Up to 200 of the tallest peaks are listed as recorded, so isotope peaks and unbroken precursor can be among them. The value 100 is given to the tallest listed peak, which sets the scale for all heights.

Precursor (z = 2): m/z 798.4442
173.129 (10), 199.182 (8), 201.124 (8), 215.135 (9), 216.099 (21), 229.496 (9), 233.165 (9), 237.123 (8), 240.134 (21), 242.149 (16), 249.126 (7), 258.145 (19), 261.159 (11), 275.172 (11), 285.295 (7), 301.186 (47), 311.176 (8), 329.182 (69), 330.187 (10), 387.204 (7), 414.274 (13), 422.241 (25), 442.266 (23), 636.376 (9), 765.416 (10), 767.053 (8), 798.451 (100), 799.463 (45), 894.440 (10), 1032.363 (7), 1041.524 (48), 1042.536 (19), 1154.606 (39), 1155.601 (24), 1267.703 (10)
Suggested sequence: ISGAILFEETLFQK [99%]
Mass error: +8.3 ppm
Share of listed intensity explained: 68%
Cleavages seen: 9 of 13
Cleavage: one end was not made by the enzyme
Peaks accounted for: a2 173.129; b2 201.124; internal SGA 216.099; internal LF-28 233.165; b3-18 240.134; internal GAI 242.149; b3 258.145; internal LF 261.159; y2 275.172; a4 301.186; b4-18 311.176; b4 329.182; b4 13C 330.187; a5 414.274; y3 422.241; b5 442.266; y5 636.376; y6 765.416; y8 1041.524; y8 13C 1042.536; y9 1154.606; y9 13C 1155.601; y10 1267.703

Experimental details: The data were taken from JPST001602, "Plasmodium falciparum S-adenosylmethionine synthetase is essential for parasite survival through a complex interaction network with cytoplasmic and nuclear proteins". Sample details: organism: Plasmodium falciparum; strain: NF54; extract: streptavidin pull-down of biotinylated proteins; method: nanoLC-MS/MS Orbitrap Exploris 480 DDA positive mode. Digestion: trypsin. Fragmentation mode: HCD.